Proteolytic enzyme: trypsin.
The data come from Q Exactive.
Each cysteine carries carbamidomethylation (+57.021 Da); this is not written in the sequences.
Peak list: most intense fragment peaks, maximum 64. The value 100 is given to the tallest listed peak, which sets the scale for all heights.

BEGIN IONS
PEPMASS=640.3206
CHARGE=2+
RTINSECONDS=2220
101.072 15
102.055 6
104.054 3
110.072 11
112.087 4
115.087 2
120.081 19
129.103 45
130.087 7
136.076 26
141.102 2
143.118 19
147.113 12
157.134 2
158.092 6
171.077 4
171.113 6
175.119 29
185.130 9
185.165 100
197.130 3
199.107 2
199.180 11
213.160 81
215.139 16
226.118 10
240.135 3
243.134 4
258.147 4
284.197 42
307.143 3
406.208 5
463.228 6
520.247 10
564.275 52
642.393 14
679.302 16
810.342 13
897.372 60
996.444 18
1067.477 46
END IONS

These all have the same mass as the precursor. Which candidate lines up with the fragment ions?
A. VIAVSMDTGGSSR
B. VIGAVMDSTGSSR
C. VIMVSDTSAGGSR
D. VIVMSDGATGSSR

A = VIAVSMDTGGSSR.

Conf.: 0.99
Peak assignments:
| m/z | ion |
|---|---|
| 104.054 | M immonium |
| 112.087 | R-NH3 immonium |
| 143.118 | int(AV-CO) |
| 157.134 | int(IA-CO) |
| 158.092 | y1-NH3 |
| 171.113 | int(AV) |
| 175.119 | y1 |
| 185.130 | int(IA) |
| 185.165 | a2 |
| 213.160 | b2 |
| 240.135 | int(AVS-H2O) |
| 258.147 | int(AVS) |
| 284.197 | b3 |
| 406.208 | y4 |
| 463.228 | y5 |
| 564.275 | y6 |
| 679.302 | y7 |
| 810.342 | y8 |
| 897.372 | y9 |
| 996.444 | y10 |
| 1067.477 | y11 |